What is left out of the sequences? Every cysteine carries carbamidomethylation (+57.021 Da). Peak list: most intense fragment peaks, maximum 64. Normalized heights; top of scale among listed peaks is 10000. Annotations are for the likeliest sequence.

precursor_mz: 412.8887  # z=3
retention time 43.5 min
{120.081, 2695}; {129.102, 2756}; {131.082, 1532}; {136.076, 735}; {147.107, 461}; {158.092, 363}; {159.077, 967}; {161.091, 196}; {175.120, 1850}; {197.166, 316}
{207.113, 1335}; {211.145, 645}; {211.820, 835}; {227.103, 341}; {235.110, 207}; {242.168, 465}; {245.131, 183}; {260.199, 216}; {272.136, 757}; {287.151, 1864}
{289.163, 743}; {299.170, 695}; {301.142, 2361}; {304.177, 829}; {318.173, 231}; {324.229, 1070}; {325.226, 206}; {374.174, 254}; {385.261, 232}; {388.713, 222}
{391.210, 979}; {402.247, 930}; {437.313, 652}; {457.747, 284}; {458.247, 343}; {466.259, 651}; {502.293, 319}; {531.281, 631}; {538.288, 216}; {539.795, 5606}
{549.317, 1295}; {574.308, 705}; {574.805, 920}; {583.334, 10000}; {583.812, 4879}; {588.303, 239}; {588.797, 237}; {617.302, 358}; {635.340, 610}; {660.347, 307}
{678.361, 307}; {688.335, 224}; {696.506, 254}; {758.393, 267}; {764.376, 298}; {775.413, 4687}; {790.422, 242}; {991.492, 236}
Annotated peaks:
175.120,y1 +R
289.163,y2 +N
402.247,y3 +L
549.317,y4 +F
678.361,y5 +E
775.413,y6 +P
466.259,y7^2+ +R
539.795,y8^2+ +F
159.077,b2 +AS
158.092,y1-NH3
272.136,y2-NH3
660.347,y5-H2O
758.393,y6-NH3
457.747,y7-NH3^2+
531.281,y8-NH3^2+
574.308,y9-H2O^2+
131.082,a2
207.113,int SF-CO
227.103,int PE
235.110,int SF
304.177,int FR
374.174,int PEF
391.210,int SFR
120.081,imm F
574.805,y9-H2O^2+ iso1
Likeliest peptide: ASFRPEFLNR - 0.99
Mods: none
Chemical formula: C56H85N17O15
Mass error: +2.6 ppm
Matched intensity: 47%
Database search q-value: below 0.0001
Taxon: Brucella abortus
Precursor neutral mass: 1235.644 Da

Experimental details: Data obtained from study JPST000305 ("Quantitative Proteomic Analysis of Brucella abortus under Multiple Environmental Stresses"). The sample comes from Brucella abortus. Sample details: strain: 104-M; material: cells. Proteolytic enzyme: trypsin. The data come from Q Exactive.